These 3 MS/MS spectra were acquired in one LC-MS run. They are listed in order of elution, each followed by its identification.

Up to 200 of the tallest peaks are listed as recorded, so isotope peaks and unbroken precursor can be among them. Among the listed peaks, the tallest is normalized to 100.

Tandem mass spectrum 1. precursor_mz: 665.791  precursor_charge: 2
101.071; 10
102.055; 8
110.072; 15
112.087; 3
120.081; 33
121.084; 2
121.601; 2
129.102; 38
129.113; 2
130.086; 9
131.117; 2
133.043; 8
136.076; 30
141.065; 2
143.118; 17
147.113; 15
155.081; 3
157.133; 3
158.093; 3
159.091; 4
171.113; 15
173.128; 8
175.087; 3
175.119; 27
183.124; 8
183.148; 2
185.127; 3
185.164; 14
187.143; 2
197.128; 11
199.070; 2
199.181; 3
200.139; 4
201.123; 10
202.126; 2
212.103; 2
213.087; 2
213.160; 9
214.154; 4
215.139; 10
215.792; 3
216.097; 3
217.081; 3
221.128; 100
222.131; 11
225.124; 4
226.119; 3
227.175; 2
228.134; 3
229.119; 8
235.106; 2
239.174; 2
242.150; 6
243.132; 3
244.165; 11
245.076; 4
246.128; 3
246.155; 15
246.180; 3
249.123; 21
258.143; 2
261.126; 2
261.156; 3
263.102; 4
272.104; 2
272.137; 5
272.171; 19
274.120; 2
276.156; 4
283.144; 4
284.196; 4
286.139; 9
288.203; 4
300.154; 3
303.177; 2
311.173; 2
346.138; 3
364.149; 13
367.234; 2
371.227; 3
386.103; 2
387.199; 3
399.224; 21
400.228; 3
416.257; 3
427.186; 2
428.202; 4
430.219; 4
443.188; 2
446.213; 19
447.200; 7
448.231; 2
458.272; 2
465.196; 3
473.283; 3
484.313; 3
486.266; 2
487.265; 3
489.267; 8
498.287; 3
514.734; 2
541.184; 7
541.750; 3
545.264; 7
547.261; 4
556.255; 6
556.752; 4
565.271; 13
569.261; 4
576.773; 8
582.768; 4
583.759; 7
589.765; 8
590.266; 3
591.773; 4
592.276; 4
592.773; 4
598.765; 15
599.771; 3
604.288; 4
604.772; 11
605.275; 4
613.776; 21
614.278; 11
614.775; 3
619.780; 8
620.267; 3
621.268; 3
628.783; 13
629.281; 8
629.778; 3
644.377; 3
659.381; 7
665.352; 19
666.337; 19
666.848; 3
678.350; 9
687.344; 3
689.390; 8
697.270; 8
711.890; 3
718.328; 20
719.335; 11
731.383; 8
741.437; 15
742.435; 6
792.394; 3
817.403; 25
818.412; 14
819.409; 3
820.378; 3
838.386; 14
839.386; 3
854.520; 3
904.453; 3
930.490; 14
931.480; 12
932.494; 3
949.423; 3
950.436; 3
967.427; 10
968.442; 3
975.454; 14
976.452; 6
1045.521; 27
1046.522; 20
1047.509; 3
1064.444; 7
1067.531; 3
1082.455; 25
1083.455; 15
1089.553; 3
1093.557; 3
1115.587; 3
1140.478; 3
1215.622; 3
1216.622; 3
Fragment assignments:
175.119: y1 +R
246.155: y2 +A
565.271: y4 +TW[+31.9898]
678.350: y5 +I
838.386: y6 +C[+57.0215]
967.427: y7 +E
1082.455: y8 +D
249.123: b2 +TF
364.149: b3 +D
158.093: y1-17
446.213: y3-18
447.200: y3-17
547.261: y4-18
820.378: y6-18
949.423: y7-18
1064.444: y8-18
346.138: b3-18
221.128: a2
102.055: E immonium
112.087: R-17 immonium
120.081: F immonium
129.113: R immonium
133.043: C(cam) immonium
159.091: W immonium
121.084: F immonium isotope
222.131: a2 isotope
839.386: y6 isotope
1083.455: y8 isotope
Possible sequences:
#1 TFDEC[+57.0215]ITW[+31.9898]AR (0.90)

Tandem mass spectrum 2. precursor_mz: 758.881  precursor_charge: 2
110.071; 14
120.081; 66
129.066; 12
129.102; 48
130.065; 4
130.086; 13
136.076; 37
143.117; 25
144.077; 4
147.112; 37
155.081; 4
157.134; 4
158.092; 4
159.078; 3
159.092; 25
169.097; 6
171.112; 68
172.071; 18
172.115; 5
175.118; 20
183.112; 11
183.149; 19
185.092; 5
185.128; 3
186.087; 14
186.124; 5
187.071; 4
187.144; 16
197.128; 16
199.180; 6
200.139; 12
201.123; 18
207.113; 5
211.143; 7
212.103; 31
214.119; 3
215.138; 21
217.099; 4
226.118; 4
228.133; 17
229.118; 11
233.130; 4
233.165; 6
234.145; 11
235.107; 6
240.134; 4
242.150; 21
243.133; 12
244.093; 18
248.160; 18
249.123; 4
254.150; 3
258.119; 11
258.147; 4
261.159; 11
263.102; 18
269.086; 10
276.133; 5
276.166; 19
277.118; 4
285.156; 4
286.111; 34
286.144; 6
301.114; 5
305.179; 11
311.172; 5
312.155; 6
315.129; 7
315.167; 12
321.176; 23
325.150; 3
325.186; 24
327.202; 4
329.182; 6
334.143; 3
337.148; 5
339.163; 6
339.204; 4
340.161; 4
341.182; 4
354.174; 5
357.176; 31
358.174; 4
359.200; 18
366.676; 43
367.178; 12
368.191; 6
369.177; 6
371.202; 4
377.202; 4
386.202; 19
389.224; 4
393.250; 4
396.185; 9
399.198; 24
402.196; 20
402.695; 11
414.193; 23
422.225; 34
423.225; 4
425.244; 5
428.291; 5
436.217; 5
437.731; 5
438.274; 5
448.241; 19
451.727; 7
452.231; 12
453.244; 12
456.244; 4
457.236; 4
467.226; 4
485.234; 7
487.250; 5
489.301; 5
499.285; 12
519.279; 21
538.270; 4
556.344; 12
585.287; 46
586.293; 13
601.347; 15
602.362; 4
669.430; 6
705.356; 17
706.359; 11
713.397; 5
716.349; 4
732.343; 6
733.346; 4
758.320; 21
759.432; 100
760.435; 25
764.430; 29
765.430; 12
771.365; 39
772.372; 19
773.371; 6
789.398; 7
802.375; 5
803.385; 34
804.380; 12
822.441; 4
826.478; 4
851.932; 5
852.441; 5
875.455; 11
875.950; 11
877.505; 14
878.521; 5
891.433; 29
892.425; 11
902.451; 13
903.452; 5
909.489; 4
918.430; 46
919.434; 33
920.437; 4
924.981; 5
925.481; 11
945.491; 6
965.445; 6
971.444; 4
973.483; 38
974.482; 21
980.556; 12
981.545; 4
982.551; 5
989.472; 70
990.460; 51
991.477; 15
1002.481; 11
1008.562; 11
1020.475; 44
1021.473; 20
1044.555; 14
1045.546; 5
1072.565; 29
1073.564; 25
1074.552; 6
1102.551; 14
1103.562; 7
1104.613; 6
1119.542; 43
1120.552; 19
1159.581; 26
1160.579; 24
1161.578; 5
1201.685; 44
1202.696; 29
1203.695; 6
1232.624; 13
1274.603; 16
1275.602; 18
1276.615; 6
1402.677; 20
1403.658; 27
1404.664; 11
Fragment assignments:
147.112: y1 +K
234.145: y2 +S
321.176: y3 +S
422.225: y4 +T
585.287: y5 +Y
771.365: y6 +W
918.430: y7 +F
989.472: y8 +A
1102.551: y9 +L
1159.581: y10 +G
1274.603: y11 +D
171.112: b2 +IG
242.150: b3 +A
357.176: b4 +D
414.193: b5 +G
129.102: y1-18
130.086: y1-17
339.163: b4-18
396.185: b5-18
143.117: a2
329.182: a4
386.202: a5
244.093: internal GAD
301.114: internal GADG
120.081: F immonium
136.076: Y immonium
159.092: W immonium
172.115: b2 isotope
423.225: y4 isotope
586.293: y5 isotope
772.372: y6 isotope
773.371: y6 2nd isotope
919.434: y7 isotope
920.437: y7 2nd isotope
1103.562: y9 isotope
1160.579: y10 isotope
1161.578: y10 2nd isotope
1275.602: y11 isotope
1276.615: y11 2nd isotope
Possible sequences:
#1 IGADGLAFWYTSSK with an M+1 precursor (0.99)

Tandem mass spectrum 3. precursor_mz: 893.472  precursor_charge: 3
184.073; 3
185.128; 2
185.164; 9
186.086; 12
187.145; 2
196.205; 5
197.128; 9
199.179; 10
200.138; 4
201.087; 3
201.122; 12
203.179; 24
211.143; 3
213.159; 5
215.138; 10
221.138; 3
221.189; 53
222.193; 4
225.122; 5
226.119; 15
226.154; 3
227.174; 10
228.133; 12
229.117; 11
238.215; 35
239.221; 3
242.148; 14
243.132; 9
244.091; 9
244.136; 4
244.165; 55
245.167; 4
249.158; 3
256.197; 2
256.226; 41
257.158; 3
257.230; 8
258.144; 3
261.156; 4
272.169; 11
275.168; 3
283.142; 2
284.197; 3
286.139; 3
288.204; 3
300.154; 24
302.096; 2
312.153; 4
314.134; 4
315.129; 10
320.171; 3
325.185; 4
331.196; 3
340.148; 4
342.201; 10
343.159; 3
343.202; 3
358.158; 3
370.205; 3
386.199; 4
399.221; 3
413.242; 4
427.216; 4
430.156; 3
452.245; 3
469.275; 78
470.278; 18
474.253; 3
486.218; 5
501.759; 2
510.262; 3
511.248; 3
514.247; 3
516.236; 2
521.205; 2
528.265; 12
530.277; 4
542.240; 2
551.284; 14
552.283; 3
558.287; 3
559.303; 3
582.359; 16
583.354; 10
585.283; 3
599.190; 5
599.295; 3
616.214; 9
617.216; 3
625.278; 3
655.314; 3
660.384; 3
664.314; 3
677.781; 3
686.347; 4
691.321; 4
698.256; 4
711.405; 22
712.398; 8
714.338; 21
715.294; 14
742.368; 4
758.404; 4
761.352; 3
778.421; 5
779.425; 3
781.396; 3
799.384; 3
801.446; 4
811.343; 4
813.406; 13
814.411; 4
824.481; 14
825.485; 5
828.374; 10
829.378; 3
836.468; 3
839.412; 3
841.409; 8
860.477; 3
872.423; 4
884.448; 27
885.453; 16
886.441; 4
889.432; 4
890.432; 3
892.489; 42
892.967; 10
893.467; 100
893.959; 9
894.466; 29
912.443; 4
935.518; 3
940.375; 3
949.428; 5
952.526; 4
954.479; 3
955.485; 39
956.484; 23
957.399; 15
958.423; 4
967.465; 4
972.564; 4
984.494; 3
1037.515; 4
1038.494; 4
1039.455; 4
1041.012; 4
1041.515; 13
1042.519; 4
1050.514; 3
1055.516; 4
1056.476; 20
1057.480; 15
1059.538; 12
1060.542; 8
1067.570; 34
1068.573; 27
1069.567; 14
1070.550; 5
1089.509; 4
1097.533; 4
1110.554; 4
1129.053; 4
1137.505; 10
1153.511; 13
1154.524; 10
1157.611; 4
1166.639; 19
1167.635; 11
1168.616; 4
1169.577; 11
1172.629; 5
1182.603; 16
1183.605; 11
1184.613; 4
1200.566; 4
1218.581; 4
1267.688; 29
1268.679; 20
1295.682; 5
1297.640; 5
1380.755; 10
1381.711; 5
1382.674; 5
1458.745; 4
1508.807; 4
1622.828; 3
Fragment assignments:
244.165: y2 +PK
469.275: y4 +PQ
582.359: y5 +I
711.405: y6 +E
824.481: y7 +L
952.526: y8 +Q
1067.570: y9 +D
1166.639: y10 +V
1267.688: y11 +T
1380.755: y12 +I
1508.807: y13 +Q
186.086: b2 +NA
315.129: b3 +E
430.156: b4 +D
616.214: b6 +GE
715.294: b7 +V
828.374: b8 +I
957.399: b9 +E
1056.476: b10 +V
1169.577: b11 +L
1297.640: b12 +Q
226.154: y2-18
452.245: y4-17
935.518: y8-17
599.190: b6-17
698.256: b7-17
811.343: b8-17
940.375: b9-17
1039.455: b10-17
286.139: internal GEV
302.096: internal EDG
342.201: internal EVI
343.159: internal VDQ
399.221: internal GEVI
486.218: internal DQLE
245.167: y2 isotope
343.202: internal EVI isotope
470.278: y4 isotope
617.216: b6 isotope
825.485: y7 isotope
829.378: b8 isotope
1057.480: b10 isotope
1068.573: y9 isotope
1069.567: y9 2nd isotope
1167.635: y10 isotope
Possible sequences:
#1 NAEDGEVIEVLQITVDQLEIPQPK with an M+1 precursor (0.99)

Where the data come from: The sample was sourced from Nasonia vitripennis. The peptides result from digestion with trypsin. These spectra were measured on Q Exactive HF.